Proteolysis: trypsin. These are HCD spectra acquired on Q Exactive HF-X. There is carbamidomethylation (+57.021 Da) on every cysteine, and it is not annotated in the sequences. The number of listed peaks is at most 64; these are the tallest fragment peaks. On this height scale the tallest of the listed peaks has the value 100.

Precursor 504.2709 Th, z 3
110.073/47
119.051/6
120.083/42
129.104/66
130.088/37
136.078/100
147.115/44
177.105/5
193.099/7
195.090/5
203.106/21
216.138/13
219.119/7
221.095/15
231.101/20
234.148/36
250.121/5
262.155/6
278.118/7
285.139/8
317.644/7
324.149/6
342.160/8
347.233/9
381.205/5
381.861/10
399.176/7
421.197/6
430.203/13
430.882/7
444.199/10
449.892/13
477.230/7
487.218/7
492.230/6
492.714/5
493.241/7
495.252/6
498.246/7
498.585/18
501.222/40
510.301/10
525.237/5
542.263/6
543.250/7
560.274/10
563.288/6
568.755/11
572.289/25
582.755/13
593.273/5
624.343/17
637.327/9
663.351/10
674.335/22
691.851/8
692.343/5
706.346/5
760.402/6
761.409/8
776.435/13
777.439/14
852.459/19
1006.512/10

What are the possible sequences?
1) KESNTVSKDDFIK - very high

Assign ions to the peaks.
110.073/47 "?"
119.051/6 "?"
120.083/42 "F immonium"
129.104/66 "y1-H2O"
130.088/37 "y1-NH3"
136.078/100 "?"
147.115/44 "y1"
177.105/5 "?"
193.099/7 "?"
195.090/5 "?"
203.106/21 "?"
216.138/13 "?"
219.119/7 "?"
221.095/15 "?"
231.101/20 "?"
234.148/36 "?"
250.121/5 "?"
262.155/6 "?"
278.118/7 "?"
285.139/8 "?"
317.644/7 "?"
324.149/6 "?"
342.160/8 "?"
347.233/9 "?"
381.205/5 "?"
381.861/10 "?"
399.176/7 "?"
421.197/6 "?"
430.203/13 "?"
430.882/7 "?"
444.199/10 "?"
449.892/13 "?"
477.230/7 "?"
487.218/7 "?"
492.230/6 "?"
492.714/5 "?"
493.241/7 "?"
495.252/6 "b9 2+"
498.246/7 "?"
498.585/18 "?"
501.222/40 "?"
510.301/10 "?"
525.237/5 "?"
542.263/6 "b5-H2O"
543.250/7 "b5-NH3"
560.274/10 "b5"
563.288/6 "?"
568.755/11 "?"
572.289/25 "?"
582.755/13 "?"
593.273/5 "?"
624.343/17 "?"
637.327/9 "y5"
663.351/10 "?"
674.335/22 "b12-NH3 2+"
691.851/8 "y12 2+"
692.343/5 "?"
706.346/5 "?"
760.402/6 "?"
761.409/8 "?"
776.435/13 "?"
777.439/14 "?"
852.459/19 "y7"
1006.512/10 "?"
Further peaks fit a co-eluting peptide: YGFHGTSHNYISK/3 at m/z 504.25, with 221.095 = b2, 234.148 = y2, 347.233 = y3, 510.301 = y4, 624.343 = y5, 1006.512 = y9